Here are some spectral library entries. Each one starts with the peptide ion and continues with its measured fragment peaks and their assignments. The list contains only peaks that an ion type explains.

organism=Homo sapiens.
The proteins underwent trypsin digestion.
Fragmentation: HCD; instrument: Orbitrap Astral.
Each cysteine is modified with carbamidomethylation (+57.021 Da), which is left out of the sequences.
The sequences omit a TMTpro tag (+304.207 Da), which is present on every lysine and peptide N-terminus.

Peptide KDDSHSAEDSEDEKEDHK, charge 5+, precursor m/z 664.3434
110.07	89	imm(H)
294.69	45	y2^2
352.21	20	y3^2
426.90	24	b6^3
451.32	59	y1
484.29	44	b3^2
493.59	20	b8^3
527.81	100	b4^2
531.94	23	b9^3
532.27	31	b9^3 isotope
639.84	37	b6^2
675.37	36	b7^2
697.40	28	y6^2
703.40	32	y3
754.92	52	y7^2
819.43	23	y8^2
911.96	34	y10-17^2
1064.02	22	y13^2
Est. probability: 99%

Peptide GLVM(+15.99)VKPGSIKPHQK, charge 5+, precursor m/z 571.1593
110.07	25	imm(H)
281.68	18	y2-17^2
305.21	60	cleaved tag
407.25	24	y4^2
451.32	78	y1
475.32	28	b2
546.39	21	a3
558.36	32	precursor-64^5
574.39	100	b3
579.38	49	y2
623.40	31	y5^2
626.90	20	b6^2
680.43	29	b11^3
711.12	18	y11^3
716.44	29	y3
721.43	48	b4
751.98	19	y8^2
787.50	24	internal-PGSIK
800.49	84	y9^2
Est. probability: 99%

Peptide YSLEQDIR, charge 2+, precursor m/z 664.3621
112.09	2	imm(R-17)
157.11	2	y1-18
158.09	3	y1-17
175.12	21	y1
201.12	1	internal-SL
229.12	1	internal-DI
271.18	3	y2-17
288.20	100	y2
305.22	2	cleaved tag
330.17	1	internal-SLE
355.12	2	internal-EQD-18
373.13	1	internal-EQD
386.20	2	y3-17
403.23	2	y3
440.29	1	a1
468.28	10	b1
531.29	6	y4
537.30	2	b2-18
555.31	6	b2
640.40	3	a3
650.38	2	b3-18
668.39	6	b3
773.42	1	y6
797.44	6	b4
860.45	3	y7
925.49	2	b5
1023.50	3	b6-17
1040.52	20	b6
Est. probability: 99%

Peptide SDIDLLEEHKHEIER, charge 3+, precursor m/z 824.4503
110.07	44	imm(H)
175.12	89	y1
417.25	51	y3
528.28	24	y4-18
626.85	22	y7^2
683.35	31	y5
735.39	100	b4
848.47	65	b5
983.04	26	y13^2
1084.58	27	b13^2
1090.59	24	b7
1115.65	43	y6
1356.69	39	b9
Est. probability: 99%

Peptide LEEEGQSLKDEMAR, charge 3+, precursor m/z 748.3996
112.09	29	imm(R-17)
175.12	82	y1
305.21	16	cleaved tag
377.20	32	y3
418.30	27	b1
488.23	23	y4-18
506.24	100	y4
547.35	49	b2
621.26	24	y5
676.39	36	b3
805.42	23	b4
848.94	12	y12^2
869.47	30	b10^2
1035.04	14	b13^2
1077.54	11	b7
1438.76	11	y10
Est. probability: 99%